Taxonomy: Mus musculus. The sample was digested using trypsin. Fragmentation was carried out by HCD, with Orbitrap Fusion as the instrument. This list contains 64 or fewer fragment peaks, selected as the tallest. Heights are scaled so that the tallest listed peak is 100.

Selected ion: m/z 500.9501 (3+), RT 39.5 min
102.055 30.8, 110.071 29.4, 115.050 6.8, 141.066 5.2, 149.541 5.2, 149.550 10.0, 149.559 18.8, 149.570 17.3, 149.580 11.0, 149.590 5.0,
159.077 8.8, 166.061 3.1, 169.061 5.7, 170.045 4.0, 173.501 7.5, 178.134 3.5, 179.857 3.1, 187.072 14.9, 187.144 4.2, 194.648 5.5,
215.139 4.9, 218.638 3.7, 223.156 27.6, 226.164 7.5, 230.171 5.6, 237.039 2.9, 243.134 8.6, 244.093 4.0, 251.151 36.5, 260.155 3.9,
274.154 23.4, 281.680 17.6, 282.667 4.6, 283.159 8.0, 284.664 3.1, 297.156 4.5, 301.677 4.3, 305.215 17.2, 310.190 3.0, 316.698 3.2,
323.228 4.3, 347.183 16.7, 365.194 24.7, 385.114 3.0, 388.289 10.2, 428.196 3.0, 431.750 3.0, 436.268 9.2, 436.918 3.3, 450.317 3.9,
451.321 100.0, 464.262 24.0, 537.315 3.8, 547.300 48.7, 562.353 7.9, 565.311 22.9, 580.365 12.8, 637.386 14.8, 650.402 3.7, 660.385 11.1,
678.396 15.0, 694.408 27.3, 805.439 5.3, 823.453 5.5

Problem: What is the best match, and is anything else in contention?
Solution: HINVTIEGGEK[+304.2071], almost certain, 99%

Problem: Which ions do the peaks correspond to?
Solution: 451.321 is y1 | 547.300 is b5-H2O | 251.151 is b2 | 102.055 is imm E | 110.071 is imm H | 223.156 is a2 | 694.408 is y4 | 365.194 is b3 | 464.262 is b4 | 274.154 is b5-H2O^2+ | 565.311 is b5 | 281.680 is y2-H2O^2+ | 305.215 is whole tag | 347.183 is b3-H2O | 678.396 is b6 | 187.072 is int. EG | 637.386 is y3 | 580.365 is y2 | 660.385 is b6-H2O | 436.268 is a4 | 159.077 is int. EG-CO | 243.134 is int. IE | 283.159 is b5^2+ | 562.353 is y2-H2O | 226.164 is y1^2+ | 115.050 is int. GG | 169.061 is int. EG-H2O | 823.453 is y5 | 805.439 is y5-H2O | 215.139 is int. TI | 187.144 is int. TI-CO | 244.093 is int. EGG | 537.315 is a5 | 650.402 is a6 | 310.190 is y3-H2O^2+

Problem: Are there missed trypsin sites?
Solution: No missed sites.

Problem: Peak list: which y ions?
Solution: y1, y2, y3, y4 and y5.

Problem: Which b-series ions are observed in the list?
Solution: b2, b3, b4, b5 and b6.